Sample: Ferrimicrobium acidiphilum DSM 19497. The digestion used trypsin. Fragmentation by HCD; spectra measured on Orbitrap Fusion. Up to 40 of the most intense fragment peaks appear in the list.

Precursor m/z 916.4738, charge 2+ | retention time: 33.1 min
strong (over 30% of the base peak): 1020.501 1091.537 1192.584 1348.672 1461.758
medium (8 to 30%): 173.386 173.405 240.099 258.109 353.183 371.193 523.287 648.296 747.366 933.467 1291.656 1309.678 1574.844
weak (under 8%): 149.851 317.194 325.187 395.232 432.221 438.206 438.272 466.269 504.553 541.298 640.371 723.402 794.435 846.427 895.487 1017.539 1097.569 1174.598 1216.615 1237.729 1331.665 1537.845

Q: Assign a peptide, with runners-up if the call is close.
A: EQLLGVTASSVVSEDAAR
Estimated probability: 99%
Other candidates: none

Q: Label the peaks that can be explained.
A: 317.194: y3 | 432.221: y4 | 648.296: y6 | 747.366: y7 | 846.427: y8 | 933.467: y9 | 1020.501: y10 | 1091.537: y11 | 1192.584: y12 | 1291.656: y13 | 1348.672: y14 | 1461.758: y15 | 1574.844: y16 | 258.109: b2 | 371.193: b3 | 541.298: b5 | 640.371: b6 | 240.099: b2-H2O | 353.183: b3-H2O | 466.269: b4-H2O | 523.287: b5-H2O | 723.402: b7-H2O

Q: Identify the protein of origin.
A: CinA-like protein (cinA, A0A0D8FVT7), residues 311 to 328.

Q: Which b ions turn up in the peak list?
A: b2, b3, b5 and b6.